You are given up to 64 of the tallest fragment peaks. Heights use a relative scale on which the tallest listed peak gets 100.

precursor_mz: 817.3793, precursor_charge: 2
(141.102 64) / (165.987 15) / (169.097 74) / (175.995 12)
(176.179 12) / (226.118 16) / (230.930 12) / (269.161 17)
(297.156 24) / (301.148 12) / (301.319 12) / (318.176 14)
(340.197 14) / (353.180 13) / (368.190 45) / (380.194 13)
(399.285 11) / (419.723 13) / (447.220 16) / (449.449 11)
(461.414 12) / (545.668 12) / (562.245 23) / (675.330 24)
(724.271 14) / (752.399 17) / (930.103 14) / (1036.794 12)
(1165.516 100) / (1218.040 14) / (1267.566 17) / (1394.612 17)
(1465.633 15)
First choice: APAGATPDMFLDENGK - almost certain
Precursor error: -0.8 ppm
Share of listed intensity explained: 65%
Bond coverage: 9 of 15
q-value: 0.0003
Stretches of unproven order: A1-P2, P7-F10, N14-K16
Assignments:
1165.516 → y(10)
169.097 → b(2)
141.102 → a(2)
368.190 → b(5)
297.156 → b(4)
675.330 → y(6)
562.245 → y(5)
269.161 → a(4)
1394.612 → y(13)
226.118 → internal-PAG
447.220 → y(4)
318.176 → y(3)
340.197 → a(5)
301.148 → y(3)-NH3

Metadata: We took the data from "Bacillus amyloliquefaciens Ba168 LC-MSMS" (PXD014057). The sample comes from Bacillus amyloliquefaciens. Shotgun proteomic profiling of the secreted proteins of the biocontrol strain Bacillus amyloliquefaciens Ba168 to identify antimicrobial proteins active against apple blue mold (Penicillium expansum). A single culture supernatant protein sample was analysed; no comparative groups. The sample: strain: Ba168 (CGMCC 6462); material: culture supernatant proteins; medium: inorganic nitrogen medium (glucose, ammonium sulfate); time: 72 h; extract: ammonium sulfate precipitate, tryptic digest. Peptides were produced with trypsin as the protease. Mass spectrometer: Q Exactive.